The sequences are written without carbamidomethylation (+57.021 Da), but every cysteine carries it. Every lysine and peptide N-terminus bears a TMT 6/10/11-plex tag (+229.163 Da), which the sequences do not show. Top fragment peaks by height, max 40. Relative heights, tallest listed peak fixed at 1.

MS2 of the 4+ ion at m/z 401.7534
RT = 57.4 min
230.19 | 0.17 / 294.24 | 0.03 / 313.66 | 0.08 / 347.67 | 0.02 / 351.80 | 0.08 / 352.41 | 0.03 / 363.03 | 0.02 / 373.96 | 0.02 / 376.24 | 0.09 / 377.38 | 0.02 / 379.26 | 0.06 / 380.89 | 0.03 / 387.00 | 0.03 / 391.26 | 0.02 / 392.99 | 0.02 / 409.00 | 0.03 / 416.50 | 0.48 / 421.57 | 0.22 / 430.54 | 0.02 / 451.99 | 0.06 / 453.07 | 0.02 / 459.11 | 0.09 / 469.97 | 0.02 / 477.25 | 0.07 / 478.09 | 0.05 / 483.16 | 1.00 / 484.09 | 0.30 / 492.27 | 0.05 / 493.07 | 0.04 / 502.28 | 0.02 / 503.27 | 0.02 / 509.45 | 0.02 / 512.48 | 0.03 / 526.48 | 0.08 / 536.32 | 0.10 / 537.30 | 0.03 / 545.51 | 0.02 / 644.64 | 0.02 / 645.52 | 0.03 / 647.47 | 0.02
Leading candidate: KDRPLCK
P(correct): 99%
Also possible: none found
Modifications: only the fixed ones
Molecular formula: C62[13C]12H129N16[15N]3O17S
Theoretical neutral mass: 1602.9848 Da
Mass error: -0.2 ppm
Explained intensity: 12%
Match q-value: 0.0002
Neutral mass: 1602.984 Da
Annotation:
b2++: 351.80
y4++: 373.96
y1: 376.24
y1 isotope: 377.38
y5++: 451.99
y6++: 509.45
y2: 536.32
y2 isotope: 537.30

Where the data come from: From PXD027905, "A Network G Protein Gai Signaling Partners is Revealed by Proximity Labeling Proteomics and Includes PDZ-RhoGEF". Sample origin: Homo sapiens. enzyme=trypsin. Note that the data were acquired on Orbitrap Fusion with CID fragmentation. Fragment tolerance: 0.5 m/z.